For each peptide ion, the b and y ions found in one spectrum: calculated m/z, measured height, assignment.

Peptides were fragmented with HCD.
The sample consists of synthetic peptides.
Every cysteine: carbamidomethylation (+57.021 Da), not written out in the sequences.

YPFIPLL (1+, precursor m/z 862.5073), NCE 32
[
455.3228	100.0 (y4)
408.1918	76.0 (b3)
261.1234	73.0 (b2)
245.1860	46.0 (y2)
618.3286	28.0 (b5)
342.2387	20.0 (y3)
731.4127	18.0 (b6)
521.2758	14.0 (b4)
602.3912	14.0 (y5)
699.4440	11.0 (y6)
]

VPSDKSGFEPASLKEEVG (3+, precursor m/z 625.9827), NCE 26
[
465.2505	100.0 (y9²⁺)
929.4938	37.0 (y9)
888.9362	34.0 (y17²⁺)
840.4098	31.0 (y16²⁺)
947.4469	30.0 (b9)
474.2271	26.0 (b9²⁺)
851.4202	26.0 (b16²⁺)
761.4039	25.0 (y7)
197.1284	14.0 (b2)
832.4411	12.0 (y8)
558.2720	11.0 (b11²⁺)
175.1077	10.0 (y2)
522.7535	10.0 (b10²⁺)
561.2878	10.0 (y5)
674.3719	8.0 (y6)
818.4043	5.0 (b8)
658.3301	4.0 (b13²⁺)
601.7880	3.0 (b12²⁺)
786.8989	3.0 (b15²⁺)
796.8937	3.0 (y15²⁺)
900.9543	3.0 (b17²⁺)
399.1874	2.0 (b4)
409.7058	2.0 (b8²⁺)
433.1929	2.0 (y4)
527.2824	2.0 (b5)
614.3144	2.0 (b6)
722.3776	2.0 (b14²⁺)
739.3803	2.0 (y14²⁺)
284.1605	1.0 (b3)
304.1503	1.0 (y3)
671.3359	1.0 (b7)
1058.5364	1.0 (y10)
1115.5367	1.0 (b11)
]

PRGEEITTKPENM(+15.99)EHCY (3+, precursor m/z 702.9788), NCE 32
[
1095.3870	100.0 (y8)
342.1118	61.5 (y2)
548.1971	59.0 (y8²⁺)
884.4472	59.0 (b8)
1012.5422	59.0 (b9)
682.3519	51.3 (b6)
569.2678	46.1 (b5)
783.3995	38.5 (b7)
883.4124	38.5 (b15²⁺)
479.1707	25.6 (y3)
814.8829	25.6 (b14²⁺)
869.2916	17.9 (y6)
254.1611	15.4 (b2)
506.7747	12.8 (b9²⁺)
555.3011	12.8 (b10²⁺)
392.2034	10.3 (b7²⁺)
998.3342	10.3 (y7)
182.0812	7.7 (y1)
440.2252	7.7 (b4)
608.2133	7.7 (y4)
619.8224	7.7 (b11²⁺)
341.6796	5.1 (b6²⁺)
755.2487	5.1 (y5)
]

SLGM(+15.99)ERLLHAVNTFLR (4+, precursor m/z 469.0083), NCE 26
[
558.3032	100.0 (y14³⁺)
650.3621	14.0 (y5)
595.9979	11.0 (y15³⁺)
820.4676	8.0 (y7)
201.1234	7.0 (b2)
749.4304	7.0 (y6)
435.2714	3.0 (y3)
479.2669	3.0 (y8²⁺)
536.3191	3.0 (y4)
175.1190	2.0 (y1)
288.2030	2.0 (y2)
527.2791	2.0 (b9²⁺)
562.7977	2.0 (b10²⁺)
539.2961	1.0 (y13³⁺)
]

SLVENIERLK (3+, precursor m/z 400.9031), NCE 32
[
772.4676	100.0 (y6)
201.1234	93.0 (b2)
260.1969	64.0 (y2)
545.3406	58.0 (y4)
901.5101	54.0 (y7)
658.4246	44.0 (y5)
416.2980	26.0 (y3)
500.7929	20.0 (y8²⁺)
451.2587	19.0 (y7²⁺)
147.1128	11.0 (y1)
386.7374	11.0 (y6²⁺)
]

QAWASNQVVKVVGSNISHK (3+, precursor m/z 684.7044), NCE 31
[
833.9654	100.0 (y16²⁺)
927.0051	92.0 (y17²⁺)
742.3842	88.0 (y7)
798.4468	85.0 (y15²⁺)
841.4526	62.0 (y8)
200.1030	39.0 (b2)
940.5211	37.0 (y9)
1068.6160	31.0 (y10)
386.1823	23.0 (b3)
754.9308	23.0 (y14²⁺)
534.8116	22.0 (y10²⁺)
371.2037	21.0 (y3)
284.1717	20.0 (y2)
1167.6844	19.0 (y11)
147.1128	14.0 (y1)
584.3458	14.0 (y11²⁺)
962.5236	13.0 (y18²⁺)
598.3307	8.0 (y5)
421.2299	4.0 (y8²⁺)
470.7642	4.0 (y9²⁺)
697.9094	4.0 (y13²⁺)
484.2878	3.0 (y4)
633.8801	3.0 (y12²⁺)
371.6957	2.0 (y7²⁺)
]

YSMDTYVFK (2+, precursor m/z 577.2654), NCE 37
[
294.1812	100.0 (y2)
393.2496	39.8 (y3)
147.1128	37.4 (y1)
251.1026	36.1 (b2)
657.3607	26.5 (y5)
772.3876	26.5 (y6)
990.4601	22.9 (y8)
556.3130	18.1 (y4)
903.4280	18.1 (y7)
598.2177	14.5 (b5)
497.1701	1.2 (b4)
]

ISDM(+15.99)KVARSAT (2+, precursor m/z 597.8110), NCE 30
[
541.2690	100.0 (y10²⁺)
440.2395	65.7 (y8²⁺)
604.3413	60.0 (y6)
497.7529	51.4 (y9²⁺)
505.2729	51.4 (y5)
538.2819	51.4 (b10²⁺)
732.4363	40.0 (y7)
994.4986	20.0 (y9)
316.1503	14.3 (b3)
201.1234	11.4 (b2)
459.2473	11.4 (b8²⁺)
879.4717	11.4 (y8)
120.0655	8.6 (y1)
434.2358	8.6 (y4)
463.1857	8.6 (b4)
502.7633	8.6 (b9²⁺)
]

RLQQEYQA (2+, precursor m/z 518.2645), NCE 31
[
655.3522	100.0 (b5)
818.4155	44.0 (b6)
526.3096	23.0 (b4)
398.2510	19.0 (b3)
328.1797	10.0 (b5²⁺)
270.1924	7.0 (b2)
218.1135	5.0 (y2)
263.6584	4.0 (b4²⁺)
946.4741	3.0 (b7)
]

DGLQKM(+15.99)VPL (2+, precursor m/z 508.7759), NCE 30
[
229.1547	100.0 (y2)
788.3971	37.0 (b7)
689.3287	13.0 (b6)
286.1397	5.0 (b3)
345.1680	5.0 (b6²⁺)
542.2933	5.0 (b5)
603.3535	5.0 (y5)
414.1983	4.0 (b4)
731.4120	4.0 (y6)
173.0557	2.0 (b2)
328.2231	2.0 (y3)
422.7517	2.0 (y7²⁺)
394.7022	1.0 (b7²⁺)
443.2286	1.0 (b8²⁺)
]

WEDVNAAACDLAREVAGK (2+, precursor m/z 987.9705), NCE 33
[
1260.6365	100.0 (y12)
431.1561	94.0 (b3)
1189.5994	94.0 (y11)
1445.7166	66.0 (y14)
1118.5623	61.0 (y10)
1331.6736	54.0 (y13)
275.1714	49.0 (y3)
843.5047	44.0 (y8)
316.1292	40.0 (b2)
204.1343	33.0 (y2)
830.4096	33.0 (y16²⁺)
772.8961	28.0 (y15²⁺)
958.5316	23.0 (y9)
730.4206	19.0 (y7)
659.3835	18.0 (y6)
723.3619	18.0 (y14²⁺)
530.2245	17.0 (b4)
894.9309	17.0 (y17²⁺)
1659.8119	14.0 (y16)
715.3046	13.0 (b6)
374.2398	12.0 (y4)
147.1128	10.0 (y1)
666.3405	10.0 (y13²⁺)
1544.7849	9.0 (y15)
644.2675	8.0 (b5)
786.3417	8.0 (b7)
857.3788	8.0 (b8)
801.3543	4.0 (b14²⁺)
886.4070	4.0 (b16²⁺)
1700.7697	4.0 (b15)
503.2824	3.0 (y5)
1601.7013	3.0 (b14)
]

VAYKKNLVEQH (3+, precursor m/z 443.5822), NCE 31
[
156.0768	100.0 (y1)
615.3355	45.0 (y10²⁺)
579.8170	32.0 (y9²⁺)
171.1128	16.0 (b2)
512.2463	16.0 (y4)
498.2853	15.0 (y8²⁺)
867.4683	15.0 (y7)
413.1779	12.0 (y3)
739.3734	9.0 (y6)
434.2378	8.0 (y7²⁺)
284.1353	5.0 (y2)
625.3304	5.0 (y5)
817.4930	5.0 (b7)
]